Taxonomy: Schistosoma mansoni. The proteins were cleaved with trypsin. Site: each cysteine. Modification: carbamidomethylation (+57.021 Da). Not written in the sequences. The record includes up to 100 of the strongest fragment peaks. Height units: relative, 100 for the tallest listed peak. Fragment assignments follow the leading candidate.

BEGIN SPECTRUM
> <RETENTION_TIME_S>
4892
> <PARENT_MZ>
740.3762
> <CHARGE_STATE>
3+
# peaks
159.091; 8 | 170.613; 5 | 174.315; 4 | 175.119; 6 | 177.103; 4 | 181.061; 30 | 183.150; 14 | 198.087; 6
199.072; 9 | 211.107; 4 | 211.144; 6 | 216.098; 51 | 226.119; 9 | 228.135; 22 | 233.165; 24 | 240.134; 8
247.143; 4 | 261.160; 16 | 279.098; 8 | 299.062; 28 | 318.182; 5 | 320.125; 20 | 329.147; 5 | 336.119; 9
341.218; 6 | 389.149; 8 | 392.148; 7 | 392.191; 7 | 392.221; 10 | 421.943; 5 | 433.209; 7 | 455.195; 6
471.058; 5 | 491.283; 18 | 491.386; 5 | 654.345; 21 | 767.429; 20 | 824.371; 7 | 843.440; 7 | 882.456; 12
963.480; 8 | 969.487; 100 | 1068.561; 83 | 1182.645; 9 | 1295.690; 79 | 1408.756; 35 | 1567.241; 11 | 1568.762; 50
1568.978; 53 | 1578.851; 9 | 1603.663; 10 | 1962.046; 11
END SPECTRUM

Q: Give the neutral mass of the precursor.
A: 2218.107 Da [(m/z − 1.00728) × 3].

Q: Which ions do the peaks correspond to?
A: 491.283 y4 | 654.345 y5 +Y | 767.429 y6 +L | 882.456 y7 +D | 969.487 y8 +S | 1068.561 y9 +V | 1295.690 y11 +NL | 1408.756 y12 +L | 216.098 b2 +SQ | 198.087 b2-H2O | 199.072 b2-NH3 | 228.135 int. LN | 233.165 int. FL-CO | 261.160 int. FL | 279.098 int. YD | 318.182 int. GFL | 320.125 int. DGF | 336.119 int. YDG | 341.218 int. LLN | 433.209 int. DGFL

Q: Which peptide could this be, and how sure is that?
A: SQYDGFLLNLVSDLYSEKK
P(correct): 0.90

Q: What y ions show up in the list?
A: y4, y5, y6, y7, y8, y9, y11 and y12.